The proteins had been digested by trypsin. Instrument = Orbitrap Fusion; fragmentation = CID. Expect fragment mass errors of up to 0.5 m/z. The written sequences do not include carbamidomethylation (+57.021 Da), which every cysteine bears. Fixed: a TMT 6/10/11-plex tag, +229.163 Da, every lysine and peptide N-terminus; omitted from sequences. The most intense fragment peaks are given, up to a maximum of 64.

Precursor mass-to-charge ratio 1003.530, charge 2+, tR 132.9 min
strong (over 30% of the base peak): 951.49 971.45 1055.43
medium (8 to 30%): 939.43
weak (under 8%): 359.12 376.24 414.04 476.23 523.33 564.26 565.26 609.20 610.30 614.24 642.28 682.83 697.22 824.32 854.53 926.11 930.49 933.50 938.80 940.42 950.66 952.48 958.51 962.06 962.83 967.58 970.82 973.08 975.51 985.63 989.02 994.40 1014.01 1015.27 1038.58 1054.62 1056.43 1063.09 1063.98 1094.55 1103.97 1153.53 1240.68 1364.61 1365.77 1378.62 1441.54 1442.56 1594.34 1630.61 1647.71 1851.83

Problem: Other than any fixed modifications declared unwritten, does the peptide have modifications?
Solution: The answer is no.

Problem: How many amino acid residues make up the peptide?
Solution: The peptide has 13 residues.

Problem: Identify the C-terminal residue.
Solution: Residue: lysine (K).

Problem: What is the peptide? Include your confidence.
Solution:
* EPWPNSDPPFSFK, 99%

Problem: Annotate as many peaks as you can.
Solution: y1 at 376.24 | y3 at 610.30 | y6 at 951.49 | y10 at 1364.61 | y12 at 1647.71 | y12^2 at 824.32 | b1 at 359.12 | b3 at 642.28 | b7 at 1055.43 | b10-H2O at 1378.62 | y6 13C at 952.48 | b7 13C at 1056.43 | y10 13C at 1365.77